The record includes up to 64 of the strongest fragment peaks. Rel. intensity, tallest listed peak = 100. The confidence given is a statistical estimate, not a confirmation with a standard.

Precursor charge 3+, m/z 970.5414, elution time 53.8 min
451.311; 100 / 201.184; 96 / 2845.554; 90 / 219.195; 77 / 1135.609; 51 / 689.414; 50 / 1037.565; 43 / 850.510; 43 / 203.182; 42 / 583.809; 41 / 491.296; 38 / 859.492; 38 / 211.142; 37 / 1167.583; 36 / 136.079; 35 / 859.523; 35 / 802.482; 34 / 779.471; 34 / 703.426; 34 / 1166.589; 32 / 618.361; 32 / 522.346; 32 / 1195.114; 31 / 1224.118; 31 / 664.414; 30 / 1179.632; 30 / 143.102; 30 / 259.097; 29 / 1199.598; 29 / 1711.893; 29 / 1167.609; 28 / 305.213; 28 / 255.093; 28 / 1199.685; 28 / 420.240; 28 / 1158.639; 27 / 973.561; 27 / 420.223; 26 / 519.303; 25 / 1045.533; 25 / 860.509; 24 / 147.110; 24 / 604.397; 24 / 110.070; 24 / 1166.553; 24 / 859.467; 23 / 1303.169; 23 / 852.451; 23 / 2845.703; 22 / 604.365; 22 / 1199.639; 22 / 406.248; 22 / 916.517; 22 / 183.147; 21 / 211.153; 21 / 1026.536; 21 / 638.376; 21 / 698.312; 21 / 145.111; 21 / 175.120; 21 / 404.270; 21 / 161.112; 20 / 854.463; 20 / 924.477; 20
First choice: [iTRAQ8plex]-TM[Oxidation]LGEALYPLVDQLEHDAAAK[iTRAQ8plex] (fairly high)
Molecular formula: C115[13C]14H209N31[15N]2O40S
Precursor error: +19.2 ppm
Explained intensity: 16%
Backbone bonds with an ion: 7 of 20
Neutral mass: 2908.602 Da
Residues the ladder does not order: T1-E5, A6-Y8, P9-Q13, L14-E15, D17-A19
Annotated peaks:
110.070: imm H
305.213: tag ion
451.311: y1
522.346: y2
638.376: a3
779.471: y5
852.451: b5
916.517: y6
1158.639: y8
1199.639: b8

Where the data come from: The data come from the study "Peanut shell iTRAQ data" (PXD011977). Material from Arachis hypogaea was analysed. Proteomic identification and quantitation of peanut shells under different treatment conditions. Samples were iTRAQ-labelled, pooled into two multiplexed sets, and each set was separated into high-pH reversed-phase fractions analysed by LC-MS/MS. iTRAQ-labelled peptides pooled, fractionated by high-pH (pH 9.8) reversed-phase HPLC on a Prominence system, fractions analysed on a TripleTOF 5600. Recorded for this sample: run type: fraction series; material: shell; extract: high-pH reversed-phase peptide fraction; itraq channels: mixed treatment conditions. For digestion, trypsin was used. Instrument for these spectra: TripleTOF 5600.